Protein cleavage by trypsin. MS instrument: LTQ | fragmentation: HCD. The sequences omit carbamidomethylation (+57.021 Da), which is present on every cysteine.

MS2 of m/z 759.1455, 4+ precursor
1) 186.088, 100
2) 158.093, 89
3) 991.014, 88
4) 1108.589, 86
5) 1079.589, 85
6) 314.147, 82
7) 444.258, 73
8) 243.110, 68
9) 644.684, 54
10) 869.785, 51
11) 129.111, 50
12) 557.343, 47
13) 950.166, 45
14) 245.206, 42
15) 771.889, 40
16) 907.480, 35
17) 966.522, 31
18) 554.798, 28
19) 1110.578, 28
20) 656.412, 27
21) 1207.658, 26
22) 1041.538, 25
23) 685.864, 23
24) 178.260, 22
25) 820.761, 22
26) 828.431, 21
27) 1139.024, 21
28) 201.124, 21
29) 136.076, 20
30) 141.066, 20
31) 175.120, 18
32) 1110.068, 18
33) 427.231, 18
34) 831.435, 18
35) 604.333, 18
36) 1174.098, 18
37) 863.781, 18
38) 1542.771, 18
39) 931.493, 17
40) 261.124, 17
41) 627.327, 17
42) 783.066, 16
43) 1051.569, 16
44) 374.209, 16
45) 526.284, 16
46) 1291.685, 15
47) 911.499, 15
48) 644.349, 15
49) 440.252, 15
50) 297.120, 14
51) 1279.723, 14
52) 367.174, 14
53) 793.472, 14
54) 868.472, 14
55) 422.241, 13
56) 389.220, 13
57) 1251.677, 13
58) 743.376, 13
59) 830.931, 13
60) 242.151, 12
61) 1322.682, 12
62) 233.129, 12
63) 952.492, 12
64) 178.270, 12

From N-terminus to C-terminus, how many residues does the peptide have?
Its length is 30 residues.

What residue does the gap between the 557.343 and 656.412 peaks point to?
That is a gap of 99.069, so it matches valine (V) (residue mass 99.068).

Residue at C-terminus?
Residue: arginine (R).

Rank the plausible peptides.
NAGAIFIGAHTPEVIGDYVGGSNHVLPTAR
Confidence: 99%
Runners-up: nothing close

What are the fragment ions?
immonium Y at 136.076, a(2) at 158.093, y(1) at 175.120, b(2) at 186.088, int GAI at 242.151, b(3) at 243.110, b(4)-NH3 at 297.120, b(4) at 314.147, int GAHT at 367.174, int GAIF at 389.220, b(5) at 427.231, y(4) at 444.258, y(10)^2+ at 526.284, y(11)^2+ at 554.798, y(5) at 557.343, y(12)^2+ at 604.333, y(6) at 656.412, y(13)^2+ at 685.864, y(14)^2+ at 743.376, y(15)^2+ at 771.889, y(23)^3+ at 783.066, y(7) at 793.472, y(24)^3+ at 820.761, y(16)^2+ at 828.431, y(25)^3+ at 869.785, y(26)^3+ at 907.480, y(28)^3+ at 950.166, y(19)^2+ at 991.014, y(20)^2+ at 1041.538, y(10) at 1051.569, y(11) at 1108.589, y(21)^2+ at 1110.068, y(21)^2+ iso1 at 1110.578, y(23)^2+ at 1174.098, y(12) at 1207.658, y(15) at 1542.771

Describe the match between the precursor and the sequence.
We calculate m/z 759.1440, so the error is +2.0 ppm.